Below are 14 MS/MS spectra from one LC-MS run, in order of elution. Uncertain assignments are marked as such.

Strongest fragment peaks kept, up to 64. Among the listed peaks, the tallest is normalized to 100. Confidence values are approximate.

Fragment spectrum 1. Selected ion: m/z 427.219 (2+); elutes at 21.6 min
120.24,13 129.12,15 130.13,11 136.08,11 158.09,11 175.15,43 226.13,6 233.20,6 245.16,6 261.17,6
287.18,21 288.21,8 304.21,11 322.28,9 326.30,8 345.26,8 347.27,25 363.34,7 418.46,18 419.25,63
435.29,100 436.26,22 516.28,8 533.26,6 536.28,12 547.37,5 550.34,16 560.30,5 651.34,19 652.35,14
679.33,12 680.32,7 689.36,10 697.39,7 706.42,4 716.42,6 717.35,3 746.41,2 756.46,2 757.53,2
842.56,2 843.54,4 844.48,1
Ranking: none found

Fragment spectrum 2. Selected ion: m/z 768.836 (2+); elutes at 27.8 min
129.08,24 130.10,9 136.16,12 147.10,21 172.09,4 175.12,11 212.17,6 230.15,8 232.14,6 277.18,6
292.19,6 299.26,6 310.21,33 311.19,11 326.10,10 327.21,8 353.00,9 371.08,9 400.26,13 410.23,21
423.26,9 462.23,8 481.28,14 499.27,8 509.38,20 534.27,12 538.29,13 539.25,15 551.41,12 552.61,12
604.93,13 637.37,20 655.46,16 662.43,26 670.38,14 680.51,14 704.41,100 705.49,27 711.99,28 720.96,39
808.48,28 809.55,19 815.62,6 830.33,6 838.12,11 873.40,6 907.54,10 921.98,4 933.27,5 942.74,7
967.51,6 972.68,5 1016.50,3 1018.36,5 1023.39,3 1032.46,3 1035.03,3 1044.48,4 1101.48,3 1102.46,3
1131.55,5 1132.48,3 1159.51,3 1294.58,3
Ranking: unknown

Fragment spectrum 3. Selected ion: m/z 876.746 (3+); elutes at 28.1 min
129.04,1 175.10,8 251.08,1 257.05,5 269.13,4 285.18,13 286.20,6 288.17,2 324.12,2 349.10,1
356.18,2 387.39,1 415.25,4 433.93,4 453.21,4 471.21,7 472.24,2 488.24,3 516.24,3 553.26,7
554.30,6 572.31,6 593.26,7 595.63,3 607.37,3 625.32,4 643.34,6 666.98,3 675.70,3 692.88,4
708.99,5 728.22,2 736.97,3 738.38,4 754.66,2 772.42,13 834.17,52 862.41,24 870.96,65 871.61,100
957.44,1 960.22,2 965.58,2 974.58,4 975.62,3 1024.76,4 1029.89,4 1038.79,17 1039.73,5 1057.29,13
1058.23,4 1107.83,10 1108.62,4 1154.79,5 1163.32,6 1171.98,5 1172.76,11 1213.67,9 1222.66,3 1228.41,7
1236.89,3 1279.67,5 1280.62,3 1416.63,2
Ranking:
* ERETPPRFAQHGTFEYEYSQR (confidence 99%)
Interpreted peaks:
y1	175.10
b2-NH3	269.13
y2-H2O	285.18
b3	415.25
b7++	433.93
b4	516.24
y4	553.26
y11++	708.99
b13++	754.66
y12++	772.42
y20+++	834.17
parent-H2O+++	870.96
y15++	960.22
b17++	1038.79
y17++	1057.29
y18++	1107.83
y19++	1171.98
y9	1222.66
y10	1279.67
y10 M+1	1280.62
y11	1416.63

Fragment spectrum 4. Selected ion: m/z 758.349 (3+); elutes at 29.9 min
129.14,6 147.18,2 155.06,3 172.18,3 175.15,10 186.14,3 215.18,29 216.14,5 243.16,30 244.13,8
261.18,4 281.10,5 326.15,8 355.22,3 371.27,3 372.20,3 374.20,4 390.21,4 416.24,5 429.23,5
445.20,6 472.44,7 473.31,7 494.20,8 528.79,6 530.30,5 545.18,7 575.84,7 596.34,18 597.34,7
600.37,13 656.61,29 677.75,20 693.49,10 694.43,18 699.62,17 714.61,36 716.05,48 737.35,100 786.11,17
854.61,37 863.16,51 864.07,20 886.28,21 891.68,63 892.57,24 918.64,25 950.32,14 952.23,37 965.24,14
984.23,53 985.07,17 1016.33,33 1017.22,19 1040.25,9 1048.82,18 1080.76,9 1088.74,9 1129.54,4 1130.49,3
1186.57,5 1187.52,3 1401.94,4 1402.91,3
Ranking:
* LEMEM(+15.99)EAARHEHQVM(+15.99)LMR (confidence 65%)
* LEMEM(+15.99)EAARHEHQVMLM(+15.99)R (confidence 20%)
Interpreted peaks (first sequence):
y1	175.15
a2	215.18
b2	243.16
b3	374.20
b12+++	494.20
b16+++	656.61
y16+++	677.75
b14++	854.61
y14++	886.28
y15++	950.32
b16++	984.23
y16++	1016.33
y17++	1080.76

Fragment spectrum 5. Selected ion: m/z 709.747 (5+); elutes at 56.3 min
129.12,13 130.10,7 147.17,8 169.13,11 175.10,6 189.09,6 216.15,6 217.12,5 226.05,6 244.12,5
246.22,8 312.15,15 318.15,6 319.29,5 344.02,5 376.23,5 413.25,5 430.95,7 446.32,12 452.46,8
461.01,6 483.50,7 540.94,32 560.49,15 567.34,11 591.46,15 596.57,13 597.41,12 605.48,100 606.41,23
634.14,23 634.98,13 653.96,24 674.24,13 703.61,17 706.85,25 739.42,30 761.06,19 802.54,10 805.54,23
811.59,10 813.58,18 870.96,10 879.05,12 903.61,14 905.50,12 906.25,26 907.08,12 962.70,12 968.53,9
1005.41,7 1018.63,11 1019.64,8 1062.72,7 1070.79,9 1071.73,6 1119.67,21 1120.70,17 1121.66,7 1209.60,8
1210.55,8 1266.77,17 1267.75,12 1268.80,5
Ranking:
* NKEQHLSENEPVDTNSDNNLFTDTDLKSIVK (confidence 99%)
Interpreted peaks:
y1-H2O	129.12
y1	147.17
b2-NH3	226.05
y2	246.22
y4	446.32
y8++	452.46
b9++	540.94
y10++	560.49
b10++	605.48
y11++	634.14
b11++	653.96
b12++	703.61
b13++	761.06
y7	802.54
b14++	811.59
y8	903.61
y16++	905.50
y17++	962.70
y9	1018.63
y9 M+1	1019.64
y19++	1070.79
y10	1119.67
y10 M+1	1120.70
b10	1209.60
b10 M+1	1210.55
y11	1266.77
y11 M+1	1267.75

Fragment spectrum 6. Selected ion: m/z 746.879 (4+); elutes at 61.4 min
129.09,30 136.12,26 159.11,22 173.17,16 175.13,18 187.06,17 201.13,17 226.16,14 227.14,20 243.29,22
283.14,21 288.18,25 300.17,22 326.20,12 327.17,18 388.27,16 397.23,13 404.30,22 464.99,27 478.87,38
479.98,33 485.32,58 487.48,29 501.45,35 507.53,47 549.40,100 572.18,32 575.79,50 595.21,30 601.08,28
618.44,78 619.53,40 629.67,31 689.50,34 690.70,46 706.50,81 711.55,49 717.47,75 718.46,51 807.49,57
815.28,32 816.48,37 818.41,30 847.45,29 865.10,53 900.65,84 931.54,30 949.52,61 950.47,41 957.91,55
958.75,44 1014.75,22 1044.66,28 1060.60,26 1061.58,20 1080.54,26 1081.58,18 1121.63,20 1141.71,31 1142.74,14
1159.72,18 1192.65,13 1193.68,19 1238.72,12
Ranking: unidentified

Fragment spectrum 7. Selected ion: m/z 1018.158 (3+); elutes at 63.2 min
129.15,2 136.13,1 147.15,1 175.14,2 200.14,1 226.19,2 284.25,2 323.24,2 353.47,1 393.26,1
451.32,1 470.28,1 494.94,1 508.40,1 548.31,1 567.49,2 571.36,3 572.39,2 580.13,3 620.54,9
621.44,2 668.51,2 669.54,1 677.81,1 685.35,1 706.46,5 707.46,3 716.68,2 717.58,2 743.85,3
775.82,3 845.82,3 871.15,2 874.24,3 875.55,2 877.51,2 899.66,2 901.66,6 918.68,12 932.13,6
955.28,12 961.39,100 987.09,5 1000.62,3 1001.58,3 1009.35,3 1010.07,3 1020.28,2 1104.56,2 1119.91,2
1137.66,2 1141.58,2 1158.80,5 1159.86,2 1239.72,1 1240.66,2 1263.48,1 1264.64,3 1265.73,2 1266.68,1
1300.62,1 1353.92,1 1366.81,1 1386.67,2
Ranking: no confident match

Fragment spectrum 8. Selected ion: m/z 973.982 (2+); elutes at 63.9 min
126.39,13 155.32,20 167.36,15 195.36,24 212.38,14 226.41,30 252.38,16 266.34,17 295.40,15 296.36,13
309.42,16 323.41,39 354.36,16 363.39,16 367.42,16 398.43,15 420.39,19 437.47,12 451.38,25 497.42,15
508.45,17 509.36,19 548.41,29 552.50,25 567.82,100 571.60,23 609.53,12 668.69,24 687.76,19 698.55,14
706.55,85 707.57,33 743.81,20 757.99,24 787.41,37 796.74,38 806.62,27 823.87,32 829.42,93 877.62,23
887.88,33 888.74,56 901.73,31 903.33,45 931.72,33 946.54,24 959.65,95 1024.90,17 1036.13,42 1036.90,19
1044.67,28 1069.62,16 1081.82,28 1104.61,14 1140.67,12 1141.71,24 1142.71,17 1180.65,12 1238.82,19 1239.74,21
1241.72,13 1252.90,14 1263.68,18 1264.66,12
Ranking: no confident match

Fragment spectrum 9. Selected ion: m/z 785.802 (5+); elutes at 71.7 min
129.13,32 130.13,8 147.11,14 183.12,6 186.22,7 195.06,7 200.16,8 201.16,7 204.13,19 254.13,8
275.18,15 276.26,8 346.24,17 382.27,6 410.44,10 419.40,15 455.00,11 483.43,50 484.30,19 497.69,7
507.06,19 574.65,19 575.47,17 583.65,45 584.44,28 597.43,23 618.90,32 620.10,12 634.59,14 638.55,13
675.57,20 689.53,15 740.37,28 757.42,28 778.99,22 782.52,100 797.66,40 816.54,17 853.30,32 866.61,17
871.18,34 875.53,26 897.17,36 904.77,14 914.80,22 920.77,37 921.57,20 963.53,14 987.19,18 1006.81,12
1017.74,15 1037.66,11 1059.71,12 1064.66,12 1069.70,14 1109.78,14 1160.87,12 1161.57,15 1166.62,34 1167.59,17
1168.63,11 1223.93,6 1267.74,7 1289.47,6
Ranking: unidentified

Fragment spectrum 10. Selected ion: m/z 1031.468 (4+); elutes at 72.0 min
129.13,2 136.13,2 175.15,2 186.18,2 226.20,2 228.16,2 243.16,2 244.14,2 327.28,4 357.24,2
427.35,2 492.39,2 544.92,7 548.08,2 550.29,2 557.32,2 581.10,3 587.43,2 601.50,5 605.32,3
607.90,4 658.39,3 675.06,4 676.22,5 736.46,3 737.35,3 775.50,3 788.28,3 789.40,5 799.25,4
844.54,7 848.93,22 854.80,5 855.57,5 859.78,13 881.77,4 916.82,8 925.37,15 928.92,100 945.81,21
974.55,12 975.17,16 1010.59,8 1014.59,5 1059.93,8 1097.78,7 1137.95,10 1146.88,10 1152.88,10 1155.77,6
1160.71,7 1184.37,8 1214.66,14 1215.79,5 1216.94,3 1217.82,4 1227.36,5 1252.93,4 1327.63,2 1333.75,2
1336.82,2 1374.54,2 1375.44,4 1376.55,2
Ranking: unknown

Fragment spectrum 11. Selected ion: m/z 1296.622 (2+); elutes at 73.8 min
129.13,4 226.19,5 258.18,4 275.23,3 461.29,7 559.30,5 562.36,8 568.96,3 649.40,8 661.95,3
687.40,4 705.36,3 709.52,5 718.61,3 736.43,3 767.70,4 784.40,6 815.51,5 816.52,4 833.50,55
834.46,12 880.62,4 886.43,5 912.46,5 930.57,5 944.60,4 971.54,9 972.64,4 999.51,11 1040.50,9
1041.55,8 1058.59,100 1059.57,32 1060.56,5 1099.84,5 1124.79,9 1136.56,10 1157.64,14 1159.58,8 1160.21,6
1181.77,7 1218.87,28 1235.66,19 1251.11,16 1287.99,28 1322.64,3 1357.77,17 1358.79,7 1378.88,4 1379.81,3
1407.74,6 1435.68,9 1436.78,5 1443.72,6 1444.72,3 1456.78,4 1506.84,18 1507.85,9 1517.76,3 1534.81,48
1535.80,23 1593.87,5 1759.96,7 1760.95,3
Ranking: unassigned

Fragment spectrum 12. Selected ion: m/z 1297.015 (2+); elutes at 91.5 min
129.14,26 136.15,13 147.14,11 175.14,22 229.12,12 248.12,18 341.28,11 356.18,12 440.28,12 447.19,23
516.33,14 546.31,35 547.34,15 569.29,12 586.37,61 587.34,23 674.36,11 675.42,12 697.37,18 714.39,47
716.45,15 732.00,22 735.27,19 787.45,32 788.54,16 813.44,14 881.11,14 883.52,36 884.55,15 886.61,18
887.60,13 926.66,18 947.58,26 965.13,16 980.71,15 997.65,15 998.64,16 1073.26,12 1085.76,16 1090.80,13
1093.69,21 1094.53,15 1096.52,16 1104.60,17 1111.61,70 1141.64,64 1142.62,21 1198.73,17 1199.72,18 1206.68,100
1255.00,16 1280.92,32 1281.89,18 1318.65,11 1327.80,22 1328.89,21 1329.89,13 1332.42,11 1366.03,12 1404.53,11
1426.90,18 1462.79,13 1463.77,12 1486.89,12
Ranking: unidentified

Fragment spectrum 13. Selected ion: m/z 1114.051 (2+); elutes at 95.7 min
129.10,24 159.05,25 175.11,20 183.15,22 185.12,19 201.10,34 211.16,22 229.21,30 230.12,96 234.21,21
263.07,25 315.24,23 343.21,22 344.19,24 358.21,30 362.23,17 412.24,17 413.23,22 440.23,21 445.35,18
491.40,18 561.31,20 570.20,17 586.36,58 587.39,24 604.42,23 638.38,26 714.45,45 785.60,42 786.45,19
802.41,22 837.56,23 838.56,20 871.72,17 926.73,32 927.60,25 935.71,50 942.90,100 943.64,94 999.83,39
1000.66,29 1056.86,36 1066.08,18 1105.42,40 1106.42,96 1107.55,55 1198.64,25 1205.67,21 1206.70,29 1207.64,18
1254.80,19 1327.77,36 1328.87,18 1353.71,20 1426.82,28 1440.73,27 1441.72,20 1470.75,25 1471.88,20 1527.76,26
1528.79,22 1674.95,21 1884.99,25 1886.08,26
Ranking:
* DLEQGDVSETIRVFFEQSK (confidence 99%)
Interpreted peaks:
y1-H2O	129.10
a2	201.10
b2-H2O	211.16
b2	229.21
y2	234.21
y3-H2O	344.19
b3	358.21
y3	362.23
y4	491.40
y5	638.38
y6 or y13++	785.60
y15++	871.72
y16-H2O++	926.73
y16++	935.71
y17++	999.83
y18++	1056.86
parent-H2O++	1105.42
y10	1254.80
y12	1470.75
y12 M+1	1471.88

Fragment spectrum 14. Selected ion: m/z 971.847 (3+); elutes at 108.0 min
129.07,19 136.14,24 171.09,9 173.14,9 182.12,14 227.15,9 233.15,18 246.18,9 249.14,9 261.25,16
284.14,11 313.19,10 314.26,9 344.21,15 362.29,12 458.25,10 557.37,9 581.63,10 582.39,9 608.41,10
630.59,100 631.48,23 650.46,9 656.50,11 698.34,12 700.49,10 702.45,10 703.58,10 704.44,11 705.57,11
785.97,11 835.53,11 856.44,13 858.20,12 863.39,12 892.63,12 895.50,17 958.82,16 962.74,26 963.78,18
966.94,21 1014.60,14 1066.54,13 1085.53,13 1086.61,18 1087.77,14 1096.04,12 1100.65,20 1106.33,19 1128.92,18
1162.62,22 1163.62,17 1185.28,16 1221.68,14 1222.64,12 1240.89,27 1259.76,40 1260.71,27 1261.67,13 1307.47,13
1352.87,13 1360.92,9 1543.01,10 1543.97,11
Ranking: none found

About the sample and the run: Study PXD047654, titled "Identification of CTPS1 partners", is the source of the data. Origin (species): Homo sapiens. The study asks which proteins associate with the CTP synthetase CTPS1. GFP-tagged CTPS1 or GFP alone was stably expressed in CTPS1-knockout HEK293T cells and pulled down with anti-GFP beads for interactor identification by LC-MS/MS, with four independent samples per bait. Conditions of this sample: strain: HEK293T; material: cells; extract: GFP-Trap immunoprecipitate, on-bead tryptic digest. Digestion enzyme: trypsin. Which instrument and fragmentation? Orbitrap Fusion and HCD. MS2 resolution: low (0.5 m/z tolerance).